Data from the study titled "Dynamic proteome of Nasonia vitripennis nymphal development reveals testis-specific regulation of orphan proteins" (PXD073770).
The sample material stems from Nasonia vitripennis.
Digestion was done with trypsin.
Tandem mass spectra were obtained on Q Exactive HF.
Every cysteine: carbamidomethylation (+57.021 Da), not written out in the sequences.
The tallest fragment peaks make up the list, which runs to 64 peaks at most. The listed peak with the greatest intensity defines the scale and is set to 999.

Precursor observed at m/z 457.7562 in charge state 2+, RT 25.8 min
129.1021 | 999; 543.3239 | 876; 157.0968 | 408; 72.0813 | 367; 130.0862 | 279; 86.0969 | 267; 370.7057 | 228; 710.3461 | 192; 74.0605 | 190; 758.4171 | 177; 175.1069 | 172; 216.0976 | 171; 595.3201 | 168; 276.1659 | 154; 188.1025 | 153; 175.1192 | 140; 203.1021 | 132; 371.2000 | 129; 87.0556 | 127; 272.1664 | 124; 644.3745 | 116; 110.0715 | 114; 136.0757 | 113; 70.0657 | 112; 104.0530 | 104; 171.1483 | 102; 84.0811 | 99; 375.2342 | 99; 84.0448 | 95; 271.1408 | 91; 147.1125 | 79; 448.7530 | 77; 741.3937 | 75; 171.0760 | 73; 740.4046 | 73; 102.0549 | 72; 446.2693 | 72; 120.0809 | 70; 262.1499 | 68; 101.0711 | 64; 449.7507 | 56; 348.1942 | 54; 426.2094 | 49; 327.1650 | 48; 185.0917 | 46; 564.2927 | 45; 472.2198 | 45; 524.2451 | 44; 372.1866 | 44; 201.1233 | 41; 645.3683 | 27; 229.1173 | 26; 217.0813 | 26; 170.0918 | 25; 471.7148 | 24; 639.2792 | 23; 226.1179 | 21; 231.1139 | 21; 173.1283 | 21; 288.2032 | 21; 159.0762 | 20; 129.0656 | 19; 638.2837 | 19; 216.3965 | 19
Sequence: GVNTPALSR [secure]
PTMs: none
Chemical formula: C38H67N13O13
Theoretical neutral mass: 913.4981 Da
Explained intensity: 66%
Bonds covered: 7 of 8
Annotated peaks: 70.0657 [imm. P], 72.0813 [imm. V], 74.0605 [imm. T], 86.0969 [imm. L/I], 87.0556 [imm. N], 129.1021 [a2], 157.0968 [b2], 173.1283 [int(LS-28)], 175.1192 [y1], 188.1025 [int(NT-28)], 201.1233 [int(LS)], 216.0976 [int(NT)], 262.1499 [y2], 271.1408 [b3], 272.1664 [y5^2], 370.7057 [y7-18^2], 371.2000 [y7-17^2], 372.1866 [b4], 375.2342 [y3], 446.2693 [y4], 448.7530 [parent-18^2], 543.3239 [y5], 644.3745 [y6], 740.4046 [b8], 741.3937 [y7-17], 758.4171 [y7]